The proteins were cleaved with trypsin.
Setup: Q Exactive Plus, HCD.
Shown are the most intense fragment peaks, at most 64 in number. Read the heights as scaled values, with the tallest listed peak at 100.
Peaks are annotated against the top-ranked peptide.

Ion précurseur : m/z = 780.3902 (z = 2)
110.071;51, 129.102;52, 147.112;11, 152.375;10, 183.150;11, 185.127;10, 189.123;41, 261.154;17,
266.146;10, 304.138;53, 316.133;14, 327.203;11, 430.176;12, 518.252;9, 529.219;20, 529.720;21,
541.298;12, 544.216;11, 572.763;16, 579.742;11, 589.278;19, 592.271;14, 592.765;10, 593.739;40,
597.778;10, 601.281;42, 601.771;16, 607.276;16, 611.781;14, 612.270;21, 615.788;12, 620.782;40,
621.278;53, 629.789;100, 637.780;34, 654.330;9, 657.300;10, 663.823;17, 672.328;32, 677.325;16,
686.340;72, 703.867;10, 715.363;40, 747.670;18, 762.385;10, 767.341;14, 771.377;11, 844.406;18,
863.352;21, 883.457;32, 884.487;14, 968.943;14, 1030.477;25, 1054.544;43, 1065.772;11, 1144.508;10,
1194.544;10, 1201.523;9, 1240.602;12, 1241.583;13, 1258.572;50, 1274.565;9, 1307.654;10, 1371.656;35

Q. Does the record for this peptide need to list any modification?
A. Affirmative: oxidation on M10.

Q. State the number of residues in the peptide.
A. Peptide length = 16 residues.

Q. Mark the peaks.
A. b13++ at 629.789, b14++ at 686.340, b13-NH3++ at 621.278, b13+ at 1258.572, b12++ at 601.281, y2+ at 189.123, b13-H2O++ at 620.782, b7+ at 715.363, b14+ at 1371.656, b9+ at 883.457, b10+ at 1030.477, b11++ at 572.763, y7+ at 677.325, PAM(ox) internal at 316.133, b12-H2O++ at 592.271, PAM(ox)N internal at 430.176, b5+ at 541.298, GGLV internal at 327.203, precursor-H2O++ at 771.377, PAM(ox)NGG internal at 544.216, b12-NH3++ at 592.765, b14-CH4SO+ at 1307.654

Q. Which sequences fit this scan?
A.
1. KPSVESSPAM(ox)NGGLVA (prob. 99%)

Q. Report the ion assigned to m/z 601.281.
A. mz=601.281; ion=b12++; description=the first 12 residues (KPSVESSPAMNG), charge 2+

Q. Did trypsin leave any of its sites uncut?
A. None present.